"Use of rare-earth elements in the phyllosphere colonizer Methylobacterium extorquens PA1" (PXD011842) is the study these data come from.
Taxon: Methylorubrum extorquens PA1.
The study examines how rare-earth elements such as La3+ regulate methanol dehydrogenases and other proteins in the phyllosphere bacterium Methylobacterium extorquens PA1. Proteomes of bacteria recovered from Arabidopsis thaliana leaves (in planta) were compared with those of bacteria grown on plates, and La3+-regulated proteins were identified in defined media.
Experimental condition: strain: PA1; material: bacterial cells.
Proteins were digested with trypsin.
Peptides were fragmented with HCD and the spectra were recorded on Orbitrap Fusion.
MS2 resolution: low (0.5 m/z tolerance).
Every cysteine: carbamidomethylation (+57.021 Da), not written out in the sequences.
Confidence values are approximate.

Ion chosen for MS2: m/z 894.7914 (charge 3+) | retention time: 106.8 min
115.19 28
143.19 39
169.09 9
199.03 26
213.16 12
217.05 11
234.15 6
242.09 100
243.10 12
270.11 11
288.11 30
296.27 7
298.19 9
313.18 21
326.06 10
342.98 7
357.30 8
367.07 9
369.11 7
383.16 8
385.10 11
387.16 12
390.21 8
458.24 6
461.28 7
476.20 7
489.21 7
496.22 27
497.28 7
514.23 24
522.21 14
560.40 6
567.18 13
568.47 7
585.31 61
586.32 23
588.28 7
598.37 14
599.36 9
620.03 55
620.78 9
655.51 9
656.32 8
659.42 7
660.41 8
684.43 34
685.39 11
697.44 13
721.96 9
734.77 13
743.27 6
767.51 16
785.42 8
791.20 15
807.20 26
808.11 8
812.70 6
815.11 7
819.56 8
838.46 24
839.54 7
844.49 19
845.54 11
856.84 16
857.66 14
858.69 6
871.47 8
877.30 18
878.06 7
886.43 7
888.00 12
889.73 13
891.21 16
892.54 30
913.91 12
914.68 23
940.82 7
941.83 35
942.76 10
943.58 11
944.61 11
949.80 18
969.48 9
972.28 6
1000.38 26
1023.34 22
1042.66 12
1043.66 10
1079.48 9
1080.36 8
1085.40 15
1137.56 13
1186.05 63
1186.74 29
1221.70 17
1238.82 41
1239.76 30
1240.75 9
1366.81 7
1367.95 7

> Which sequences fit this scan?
{"(pyro)-QSVSEAVTALDMTGAPVVVFVHAGTGR": "99%"}

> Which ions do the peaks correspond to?
ion	m/z
y4	390.21
y5 +A	461.28
y6 +H	598.37
y7 +V	697.44
y8 +F	844.49
y9 +V	943.58
y10 +V	1042.66
y12 +PV	1238.82
y12²⁺	620.03
y13²⁺ +A	655.51
y14 +G	1366.81
y15²⁺ +T	734.77
y18²⁺ +LDM	913.91
y19²⁺ +A	949.80
y20²⁺ +T	1000.38
y22²⁺ +AV	1085.40
b2 +(pyro)-QS	199.03
b3 +V	298.19
b4 +S	385.10
b5 +E	514.23
b6 +A	585.31
b8 +VT	785.42
b10 +AL	969.48
y12-NH3	1221.70
b5-H2O	496.22
b9-H2O	838.46
a3	270.11
b6 isotope	586.32
b9-H2O isotope	839.54
y8 isotope	845.54
y12 isotope	1239.76
y14 isotope	1367.95

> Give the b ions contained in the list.
b2, b3, b4, b5, b6, b8 and b10.

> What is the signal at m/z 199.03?
Identity of m/z 199.03: b2 - the first 2 residues (QS), charge 1+.

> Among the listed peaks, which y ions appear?
y4, y5, y6, y7, y8, y9, y10, y12, y13, y14, y15, y18, y19, y20 and y22.